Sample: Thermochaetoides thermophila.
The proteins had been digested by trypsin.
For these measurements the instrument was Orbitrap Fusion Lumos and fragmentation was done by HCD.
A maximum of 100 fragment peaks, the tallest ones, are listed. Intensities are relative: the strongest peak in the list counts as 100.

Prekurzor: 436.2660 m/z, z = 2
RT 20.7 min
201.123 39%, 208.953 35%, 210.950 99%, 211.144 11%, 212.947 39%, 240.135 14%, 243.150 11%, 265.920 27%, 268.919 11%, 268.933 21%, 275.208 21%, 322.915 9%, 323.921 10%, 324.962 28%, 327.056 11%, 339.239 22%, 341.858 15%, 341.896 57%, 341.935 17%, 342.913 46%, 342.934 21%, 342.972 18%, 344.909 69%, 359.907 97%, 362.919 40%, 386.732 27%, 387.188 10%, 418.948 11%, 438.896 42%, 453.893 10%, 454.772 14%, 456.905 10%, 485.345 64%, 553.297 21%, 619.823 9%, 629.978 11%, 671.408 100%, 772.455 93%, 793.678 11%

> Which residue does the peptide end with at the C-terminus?
Lysine, K.

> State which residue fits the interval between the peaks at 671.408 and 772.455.
The gap is 101.047, which matches threonine (T), residue mass 101.048.

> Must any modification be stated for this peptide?
No modification to report.

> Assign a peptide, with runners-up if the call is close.
VTGEPLKK
Estimated confidence: 0.99

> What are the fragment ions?
b2 = 201.123, b3-H2O = 240.135, y2 = 275.208, internal PLK = 339.239, y7++ = 386.732, b4 = 387.188, y4 = 485.345, y6 = 671.408, y7 = 772.455

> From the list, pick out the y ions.
y2, y4, y6 and y7.

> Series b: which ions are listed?
b2 and b4.